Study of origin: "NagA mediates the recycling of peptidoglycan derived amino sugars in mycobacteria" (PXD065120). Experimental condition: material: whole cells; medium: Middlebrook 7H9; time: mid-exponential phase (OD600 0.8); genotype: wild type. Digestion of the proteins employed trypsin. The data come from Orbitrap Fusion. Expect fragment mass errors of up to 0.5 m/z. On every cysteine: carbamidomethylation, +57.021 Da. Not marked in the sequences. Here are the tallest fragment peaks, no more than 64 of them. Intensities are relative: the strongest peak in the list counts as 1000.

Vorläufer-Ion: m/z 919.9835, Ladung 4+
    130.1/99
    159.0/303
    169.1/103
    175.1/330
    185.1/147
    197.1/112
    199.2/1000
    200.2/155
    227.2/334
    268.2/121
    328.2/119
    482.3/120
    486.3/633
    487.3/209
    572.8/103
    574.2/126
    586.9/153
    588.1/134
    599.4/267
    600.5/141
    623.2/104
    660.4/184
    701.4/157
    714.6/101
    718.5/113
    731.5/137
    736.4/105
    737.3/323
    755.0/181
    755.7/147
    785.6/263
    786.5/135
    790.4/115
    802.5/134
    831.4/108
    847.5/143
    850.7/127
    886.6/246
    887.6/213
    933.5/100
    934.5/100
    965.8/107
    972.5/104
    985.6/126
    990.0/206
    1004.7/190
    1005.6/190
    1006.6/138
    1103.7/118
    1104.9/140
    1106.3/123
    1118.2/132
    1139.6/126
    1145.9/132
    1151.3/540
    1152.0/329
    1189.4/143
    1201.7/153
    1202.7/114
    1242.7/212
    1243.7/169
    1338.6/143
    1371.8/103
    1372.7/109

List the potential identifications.
IITTAVEHHAVLDAVEWLVAHEGAEVTWLPVDR
How sure: 0.99

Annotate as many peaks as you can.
{"immonium W": 159.0, "y1": 175.1, "a2": 199.2, "b2": 227.2, "b3": 328.2, "b5-18": 482.3, "y4": 486.3, "y4 M+1": 487.3, "b11^2+": 586.9, "y5 or b6": 599.4, "y19^3+ or b14^2+": 736.4, "y13^2+": 755.0, "y14^2+": 790.4, "b8-18": 847.5, "b16^2+": 850.7, "b17-18^2+": 934.5, "y8": 985.6, "y17^2+": 990.0, "y19^2+": 1103.7, "y31^3+": 1151.3, "y11": 1242.7, "y11 M+1": 1243.7, "y12": 1371.8}

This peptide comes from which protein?
cysteine desulfurase (iscS, I7FZU0), residues 102 to 134 (not unique: other genes encoding it, 1).

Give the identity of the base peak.
m/z 199.2 corresponds to a2, i.e. the first 2 residues (II), charge 1+, minus CO.